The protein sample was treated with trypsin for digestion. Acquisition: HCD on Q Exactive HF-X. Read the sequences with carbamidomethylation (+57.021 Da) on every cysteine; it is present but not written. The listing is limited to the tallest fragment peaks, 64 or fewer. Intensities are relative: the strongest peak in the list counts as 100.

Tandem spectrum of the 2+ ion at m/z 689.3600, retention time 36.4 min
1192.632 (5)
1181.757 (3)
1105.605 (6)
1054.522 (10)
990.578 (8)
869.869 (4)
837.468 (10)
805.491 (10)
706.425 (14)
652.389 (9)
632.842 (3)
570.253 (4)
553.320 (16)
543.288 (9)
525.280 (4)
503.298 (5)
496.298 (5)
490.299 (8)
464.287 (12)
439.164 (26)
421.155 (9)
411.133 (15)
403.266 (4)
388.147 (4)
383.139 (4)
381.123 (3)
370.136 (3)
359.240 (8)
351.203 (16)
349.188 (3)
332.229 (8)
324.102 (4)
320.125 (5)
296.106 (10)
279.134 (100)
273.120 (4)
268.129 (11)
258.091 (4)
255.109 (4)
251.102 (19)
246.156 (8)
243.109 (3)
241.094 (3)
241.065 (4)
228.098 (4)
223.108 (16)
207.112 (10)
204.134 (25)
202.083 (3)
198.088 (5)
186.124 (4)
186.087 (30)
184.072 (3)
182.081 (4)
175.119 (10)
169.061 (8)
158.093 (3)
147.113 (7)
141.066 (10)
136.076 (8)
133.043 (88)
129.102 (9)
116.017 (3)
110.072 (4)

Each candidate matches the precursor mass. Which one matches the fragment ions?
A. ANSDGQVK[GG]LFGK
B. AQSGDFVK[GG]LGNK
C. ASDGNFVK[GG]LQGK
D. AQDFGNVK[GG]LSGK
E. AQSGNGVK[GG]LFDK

Candidate A, ANSDGQVK[GG]LFGK. Match counts for b and y ions: 12 for A, 1 for B, 2 for C, 2 for D and 1 for E.

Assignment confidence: 0.99
Labelled peaks: {"147.113": "y1", "204.134": "y2", "351.203": "y3", "464.287": "y4", "706.425": "y5", "805.491": "y6", "990.578": "y8", "1105.605": "y9", "1192.632": "y10", "186.087": "b2", "273.120": "b3", "388.147": "b4", "129.102": "y1-H2O", "186.124": "y2-H2O", "169.061": "b2-NH3", "255.109": "b3-H2O", "370.136": "b4-H2O", "158.093": "a2", "503.298": "int(K[GG]LF)"}